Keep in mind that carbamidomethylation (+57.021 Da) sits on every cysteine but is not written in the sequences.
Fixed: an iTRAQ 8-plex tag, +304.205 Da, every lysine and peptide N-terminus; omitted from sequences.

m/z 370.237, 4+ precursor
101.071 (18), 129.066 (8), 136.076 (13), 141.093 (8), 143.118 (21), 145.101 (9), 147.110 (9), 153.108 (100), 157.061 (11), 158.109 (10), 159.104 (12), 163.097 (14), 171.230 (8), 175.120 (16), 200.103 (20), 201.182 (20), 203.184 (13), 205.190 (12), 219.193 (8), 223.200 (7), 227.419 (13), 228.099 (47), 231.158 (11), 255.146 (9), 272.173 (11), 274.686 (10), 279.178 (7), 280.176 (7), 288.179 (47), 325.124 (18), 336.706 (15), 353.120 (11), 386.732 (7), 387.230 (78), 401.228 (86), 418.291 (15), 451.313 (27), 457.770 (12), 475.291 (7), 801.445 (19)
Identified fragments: y1 (451.313), b1^2 (231.158), b2^2 (288.179), b3^2 (336.706), b4 (801.445), b4^2 (401.228), b5^2 (457.770), b2-H2O^2 (279.178)
Candidate: RNPELLK (95%)
Formula: C52[13C]14H116N18[15N]2O17
Calculated monoisotopic mass: 1476.9238 Da
Cleavages seen: 6 of 6
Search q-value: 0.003
Residues whose order the peaks leave open: none

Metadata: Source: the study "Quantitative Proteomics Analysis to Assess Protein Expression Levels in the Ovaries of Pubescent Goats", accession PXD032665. Species sampled: Capra hircus. Digestion: trypsin. Analysis was carried out on Q Exactive HF.